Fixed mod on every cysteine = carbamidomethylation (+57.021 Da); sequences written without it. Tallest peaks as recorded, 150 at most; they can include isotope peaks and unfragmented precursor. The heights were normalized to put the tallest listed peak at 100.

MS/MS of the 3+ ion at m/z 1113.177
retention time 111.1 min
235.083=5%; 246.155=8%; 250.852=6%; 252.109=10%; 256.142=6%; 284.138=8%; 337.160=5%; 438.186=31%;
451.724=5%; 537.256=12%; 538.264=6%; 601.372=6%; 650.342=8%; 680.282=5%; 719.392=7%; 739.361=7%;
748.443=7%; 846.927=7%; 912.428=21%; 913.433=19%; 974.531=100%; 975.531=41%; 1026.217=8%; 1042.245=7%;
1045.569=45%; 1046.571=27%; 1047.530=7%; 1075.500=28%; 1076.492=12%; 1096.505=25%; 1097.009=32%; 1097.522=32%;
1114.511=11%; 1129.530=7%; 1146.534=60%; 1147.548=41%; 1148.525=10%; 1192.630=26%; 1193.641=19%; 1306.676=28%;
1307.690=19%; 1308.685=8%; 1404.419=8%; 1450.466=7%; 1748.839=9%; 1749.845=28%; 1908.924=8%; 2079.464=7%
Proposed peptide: NHWVIDFYAPWCGPCQNFAPEFELLAR
How sure: confident
PTMs: only the fixed ones; Calculated mass: 3336.5273 Da; Share of listed intensity explained: 72%; Bonds covered: 15 of 26; Protein match: DnaJ homolog subfamily C member 10 (DNAJC10, Q8IXB1); Taxon: Homo sapiens; Residues whose order the peaks leave open: N1-H2, D6-F7, P10-C12, G13-Q16, P20-E21, E23-L25, A26-R27
Fragment annotation: 235.08 is b2-NH3, 246.16 is y2, 252.11 is b2, 256.14 is PW-CO internal, 284.14 is PW internal, 438.19 is b3, 537.26 is b4, 601.37 is y5, 650.34 is b5, 748.44 is y6, 912.43 is b7, 913.43 is b7 iso1, 974.53 is y8, 975.53 is y8 iso1, 1045.57 is y9, 1046.57 is y9 iso1, 1075.50 is b8, 1096.51 is y18++, 1097.01 is y18++ iso1, 1146.53 is b9, 1192.63 is y10, 1193.64 is y10 iso1, 1306.68 is y11, 1307.69 is y11 iso1, 1308.69 is y11 iso2, 1748.84 is y15

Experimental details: Species: Homo sapiens. Recorded for this sample: material: cells; genotype: wild type EGFR; extract: EGFR immunoprecipitate; method: AP-MS, Q Exactive. The peptides come from proteins digested with trypsin. Fragmentation | HCD.